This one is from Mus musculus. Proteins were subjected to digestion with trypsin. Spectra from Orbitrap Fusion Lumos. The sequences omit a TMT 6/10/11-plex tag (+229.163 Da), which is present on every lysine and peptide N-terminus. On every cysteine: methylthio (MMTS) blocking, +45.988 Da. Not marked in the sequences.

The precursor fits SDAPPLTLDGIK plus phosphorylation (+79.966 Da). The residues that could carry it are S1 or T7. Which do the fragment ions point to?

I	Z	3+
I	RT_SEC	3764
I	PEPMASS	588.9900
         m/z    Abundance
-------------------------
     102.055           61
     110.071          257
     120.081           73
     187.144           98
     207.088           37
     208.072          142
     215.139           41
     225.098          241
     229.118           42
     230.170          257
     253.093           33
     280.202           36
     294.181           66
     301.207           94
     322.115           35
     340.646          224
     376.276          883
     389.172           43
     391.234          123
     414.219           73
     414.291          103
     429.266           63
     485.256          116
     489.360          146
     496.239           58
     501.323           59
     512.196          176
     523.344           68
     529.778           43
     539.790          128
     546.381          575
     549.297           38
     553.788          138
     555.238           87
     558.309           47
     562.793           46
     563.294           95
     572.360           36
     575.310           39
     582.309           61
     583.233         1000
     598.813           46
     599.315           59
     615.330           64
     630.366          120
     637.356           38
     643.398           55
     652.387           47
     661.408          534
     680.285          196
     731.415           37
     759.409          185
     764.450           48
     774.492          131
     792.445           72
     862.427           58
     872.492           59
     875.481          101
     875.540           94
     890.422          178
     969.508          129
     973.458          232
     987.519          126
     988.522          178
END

The modified site is S1, giving S(ph)DAPPLTLDGIK. S1 accounts for b3 at 583.233, b4 at 680.285 and b6 at 890.422, which T7 cannot do.

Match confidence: 99%
Ion assignments:
187.14: internal LT-CO
215.14: internal LT
229.12: internal LD
230.17: intact tag
376.28: y1
414.22: b2-H3PO4
429.27: y6-H2O++
485.26: b3-H3PO4
489.36: y2
512.20: b2
546.38: y3
555.24: a3
582.31: b4-H3PO4
583.23: b3
637.36: internal PPLTLD
643.40: y4-H2O
661.41: y4
680.29: b4
774.49: y5
792.45: b6-H3PO4
862.43: a6
875.54: y6
890.42: b6
973.46: b7-H2O